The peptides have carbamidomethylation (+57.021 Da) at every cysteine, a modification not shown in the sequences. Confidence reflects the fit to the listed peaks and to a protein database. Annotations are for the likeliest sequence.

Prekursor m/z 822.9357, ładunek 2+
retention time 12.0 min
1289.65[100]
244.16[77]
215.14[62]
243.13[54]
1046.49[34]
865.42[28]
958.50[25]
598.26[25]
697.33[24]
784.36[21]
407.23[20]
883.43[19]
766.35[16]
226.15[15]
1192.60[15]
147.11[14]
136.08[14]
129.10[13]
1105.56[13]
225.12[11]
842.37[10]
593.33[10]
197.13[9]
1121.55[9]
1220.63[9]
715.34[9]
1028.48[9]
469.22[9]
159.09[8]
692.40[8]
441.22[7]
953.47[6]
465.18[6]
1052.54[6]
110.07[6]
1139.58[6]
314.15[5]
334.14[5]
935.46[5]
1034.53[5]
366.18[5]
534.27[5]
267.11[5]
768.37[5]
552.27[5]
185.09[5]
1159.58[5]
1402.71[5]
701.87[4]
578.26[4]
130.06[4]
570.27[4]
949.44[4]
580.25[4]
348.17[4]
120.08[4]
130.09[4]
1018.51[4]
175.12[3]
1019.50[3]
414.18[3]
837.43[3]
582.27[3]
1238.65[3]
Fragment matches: y1 147.11; y2 244.16; y3 407.23; y5 593.33; y6 692.40; y8 958.50; y9 1105.56; y10 1192.60; y11 1289.65; y12^2+ 701.87; b2 243.13; b8 953.47; b9 1052.54; b10 1139.58; b11 1238.65; y1-18 129.10; y1-17 130.09; y2-18 226.15; b2-18 225.12; b8-18 935.46; b9-18 1034.53; b10-18 1121.55; b11-18 1220.63; a2 215.14; int. PS 185.09; int. HE 267.11; int. HEV 366.18; int. FHE 414.18; int. PSFH 469.22; int. PSFHE 598.26; int. PSFHEV 697.33; imm. H 110.07; imm. F 120.08; imm. Y 136.08
Proposed peptides:
* ELLPSFHEVSVYPK | 99%
Theoretical neutral mass: 1643.8559 Da
Intensity explained: 70%
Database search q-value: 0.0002
Observed mass: 1643.857 Da
Order not shown by the fragments: E1-L2, H7-E8

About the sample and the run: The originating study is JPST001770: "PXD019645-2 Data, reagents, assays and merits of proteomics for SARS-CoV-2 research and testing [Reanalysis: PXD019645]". Enzyme: trypsin. For these measurements the instrument was Orbitrap Fusion Lumos.